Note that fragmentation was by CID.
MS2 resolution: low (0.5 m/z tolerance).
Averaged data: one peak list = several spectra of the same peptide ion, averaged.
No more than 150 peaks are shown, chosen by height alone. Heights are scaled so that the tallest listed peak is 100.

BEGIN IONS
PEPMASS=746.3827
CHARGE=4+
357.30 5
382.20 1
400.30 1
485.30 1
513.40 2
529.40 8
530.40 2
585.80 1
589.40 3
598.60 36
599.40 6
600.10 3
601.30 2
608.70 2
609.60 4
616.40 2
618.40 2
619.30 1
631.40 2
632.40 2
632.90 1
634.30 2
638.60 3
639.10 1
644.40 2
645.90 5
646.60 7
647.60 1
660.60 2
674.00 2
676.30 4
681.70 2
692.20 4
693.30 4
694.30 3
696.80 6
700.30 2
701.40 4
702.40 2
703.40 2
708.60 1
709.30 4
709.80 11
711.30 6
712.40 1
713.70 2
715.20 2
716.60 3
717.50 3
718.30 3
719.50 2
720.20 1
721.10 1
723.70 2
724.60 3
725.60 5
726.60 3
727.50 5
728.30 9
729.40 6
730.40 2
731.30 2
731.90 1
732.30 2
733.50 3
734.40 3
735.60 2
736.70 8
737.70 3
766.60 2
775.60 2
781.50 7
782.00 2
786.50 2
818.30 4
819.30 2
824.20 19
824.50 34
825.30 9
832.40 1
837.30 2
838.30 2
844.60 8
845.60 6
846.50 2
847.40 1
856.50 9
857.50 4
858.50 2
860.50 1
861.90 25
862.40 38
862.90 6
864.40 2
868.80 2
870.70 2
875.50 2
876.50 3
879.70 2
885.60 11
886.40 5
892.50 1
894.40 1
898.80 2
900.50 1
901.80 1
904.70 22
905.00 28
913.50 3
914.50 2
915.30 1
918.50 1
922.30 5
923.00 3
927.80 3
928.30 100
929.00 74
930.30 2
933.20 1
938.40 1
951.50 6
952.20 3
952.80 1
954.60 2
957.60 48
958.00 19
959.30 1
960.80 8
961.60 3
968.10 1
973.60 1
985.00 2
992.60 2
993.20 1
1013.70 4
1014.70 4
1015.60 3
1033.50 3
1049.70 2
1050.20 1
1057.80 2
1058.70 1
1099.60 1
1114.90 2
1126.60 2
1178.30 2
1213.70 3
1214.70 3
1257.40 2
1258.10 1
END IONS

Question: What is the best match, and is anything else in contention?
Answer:
1. ISAGAIEESVLSHGTVTDC[+57.0215]AVVGKEDPLK (confident)

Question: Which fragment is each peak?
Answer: 357.30 = y3, 786.50 = y7, 824.50 = y23³⁺, 861.90 = y24³⁺, 885.60 = y8, 886.40 = y8+i, 904.70 = y26³⁺ or y17-H2O²⁺, 928.30 = y27³⁺

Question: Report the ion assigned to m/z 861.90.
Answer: m/z 861.90 is labelled y24³⁺, which refers to the last 24 residues (IEESVLSHGTVTDCAVVGKEDPLK), charge 3+.

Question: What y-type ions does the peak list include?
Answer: y3, y7, y8, y23, y24 and y27.

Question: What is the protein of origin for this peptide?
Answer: Acyl-CoA synthetase short-chain family member 3, mitochondrial (Acss3, A0A0G2K047), residues 562 to 590.